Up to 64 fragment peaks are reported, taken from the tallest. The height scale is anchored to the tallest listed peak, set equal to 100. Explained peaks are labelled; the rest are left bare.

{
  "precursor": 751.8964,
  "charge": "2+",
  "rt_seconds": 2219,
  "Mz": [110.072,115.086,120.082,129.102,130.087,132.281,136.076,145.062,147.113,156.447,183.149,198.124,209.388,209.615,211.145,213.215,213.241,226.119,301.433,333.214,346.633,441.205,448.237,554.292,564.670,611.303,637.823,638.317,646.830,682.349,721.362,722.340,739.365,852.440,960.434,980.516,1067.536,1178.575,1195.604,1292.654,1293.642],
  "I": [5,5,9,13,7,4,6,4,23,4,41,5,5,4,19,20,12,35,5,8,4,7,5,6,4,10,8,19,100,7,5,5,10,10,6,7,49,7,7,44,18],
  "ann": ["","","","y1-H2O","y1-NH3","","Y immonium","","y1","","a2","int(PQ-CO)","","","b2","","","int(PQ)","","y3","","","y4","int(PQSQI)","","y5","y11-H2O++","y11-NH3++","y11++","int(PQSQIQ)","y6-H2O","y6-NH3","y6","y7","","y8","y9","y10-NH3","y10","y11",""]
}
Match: PLPQSQIQYDSVK (99%)
Molecular formula: C67H107N17O22; Calculated mass: 1501.7777 Da; Share of listed intensity explained: 80%; Bonds covered: 10 of 12; Protein match: Sucrase-isomaltase, intestinal (si, A0AC58HWA7); Protein's organism: Danio rerio; Observed mass: 1501.778 Da

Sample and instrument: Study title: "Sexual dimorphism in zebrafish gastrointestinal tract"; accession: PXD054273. Derived from Danio rerio. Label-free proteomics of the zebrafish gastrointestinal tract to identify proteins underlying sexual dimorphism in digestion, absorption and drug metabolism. Sample details: material: gastrointestinal tract. The digestion used trypsin. Note that the data were acquired on Q Exactive HF with HCD fragmentation.